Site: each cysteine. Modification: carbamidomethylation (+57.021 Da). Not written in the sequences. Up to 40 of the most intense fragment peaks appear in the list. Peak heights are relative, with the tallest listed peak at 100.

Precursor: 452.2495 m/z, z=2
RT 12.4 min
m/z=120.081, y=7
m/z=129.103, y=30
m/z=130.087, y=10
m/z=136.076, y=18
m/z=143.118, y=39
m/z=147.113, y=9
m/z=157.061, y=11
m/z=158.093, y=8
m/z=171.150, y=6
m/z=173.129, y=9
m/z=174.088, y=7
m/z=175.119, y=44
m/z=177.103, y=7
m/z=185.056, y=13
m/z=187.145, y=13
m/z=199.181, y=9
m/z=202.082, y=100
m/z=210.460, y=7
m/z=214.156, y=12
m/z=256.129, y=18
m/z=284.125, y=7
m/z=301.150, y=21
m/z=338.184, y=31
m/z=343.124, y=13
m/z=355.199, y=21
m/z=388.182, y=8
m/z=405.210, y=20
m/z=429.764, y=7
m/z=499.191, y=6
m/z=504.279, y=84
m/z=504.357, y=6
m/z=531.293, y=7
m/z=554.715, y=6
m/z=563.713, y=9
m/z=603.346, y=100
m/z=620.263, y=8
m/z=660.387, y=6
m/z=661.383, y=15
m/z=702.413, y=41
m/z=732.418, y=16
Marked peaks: 175.119 y1+; 405.210 y3+; 504.279 y4+; 603.346 y5+; 702.413 y6+; 202.082 b2+; 301.150 b3+; 158.093 y1-NH3+; 388.182 y3-NH3+; 185.056 b2-NH3+; 284.125 b3-NH3+; 174.088 a2+
Interpretation: SNVVVTER
P(correct): 0.99
Mods: none
Calculated mass: 902.4821 Da
Error: +2.5 ppm
Cleavages seen: 5 of 7
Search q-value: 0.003
Observed mass: 902.484 Da
Order not fixed by the main ion series: S1-N2, T6-E7

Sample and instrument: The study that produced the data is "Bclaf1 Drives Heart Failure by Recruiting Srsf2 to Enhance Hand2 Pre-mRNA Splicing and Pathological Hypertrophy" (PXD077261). The sample material stems from Mus musculus. Sample conditions: extract: gel band, in-gel tryptic digest. Proteins were proteolysed with trypsin. Setup: Q Exactive, HCD.